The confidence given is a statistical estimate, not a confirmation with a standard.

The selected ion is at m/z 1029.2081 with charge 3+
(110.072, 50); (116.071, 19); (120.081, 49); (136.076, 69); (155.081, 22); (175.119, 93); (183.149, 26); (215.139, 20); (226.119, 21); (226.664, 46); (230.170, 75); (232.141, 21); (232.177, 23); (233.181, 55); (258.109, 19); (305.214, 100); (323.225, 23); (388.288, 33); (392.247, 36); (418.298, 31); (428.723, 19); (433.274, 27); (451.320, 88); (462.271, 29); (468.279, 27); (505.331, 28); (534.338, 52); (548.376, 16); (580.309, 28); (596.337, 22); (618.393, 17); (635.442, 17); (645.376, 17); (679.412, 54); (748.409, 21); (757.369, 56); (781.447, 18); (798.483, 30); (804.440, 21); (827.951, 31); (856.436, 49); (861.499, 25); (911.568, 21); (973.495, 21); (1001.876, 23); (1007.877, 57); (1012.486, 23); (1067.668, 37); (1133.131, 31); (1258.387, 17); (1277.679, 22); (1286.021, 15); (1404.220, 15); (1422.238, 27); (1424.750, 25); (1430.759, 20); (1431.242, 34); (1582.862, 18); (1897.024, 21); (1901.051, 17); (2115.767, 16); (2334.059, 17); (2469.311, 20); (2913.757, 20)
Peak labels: 175.119 -> y1; 798.483 -> y8; 911.568 -> y9; 1067.668 -> y10; 534.338 -> y10 2+; 468.279 -> b1; 757.369 -> b4; 856.436 -> b5; 748.409 -> y15-NH3 2+; 1582.862 -> y16-NH3; 1007.877 -> precursor-CH4SO 3+; 136.076 -> Y immonium; 305.214 -> tag ion
Putative IDs:
1. [TMTpro]-YSSDVQEM[Oxidation]ILSSATADRIPIAVSGVR | 0.90
Mods: a TMTpro tag on the N-terminus and oxidation on M8 | Calculated monoisotopic mass: 3084.6086 Da | Mass error: -2.0 ppm | Intensity explained: 31% | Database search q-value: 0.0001 | Protein: Stalled ribosome sensor GCN1 (GCN1, Q92616) | Species: Homo sapiens | Observed mass: 3084.602 Da | Order not fixed by the main ion series: S2-D4, Q6-D16, P19-V25

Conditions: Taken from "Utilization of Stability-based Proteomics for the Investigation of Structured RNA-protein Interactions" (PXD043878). The origin of the sample is Homo sapiens. Recorded for this sample: strain: LNCaP; material: nuclear lysate. Digestion protease: trypsin. Run on Orbitrap Exploris 480, fragmented with HCD.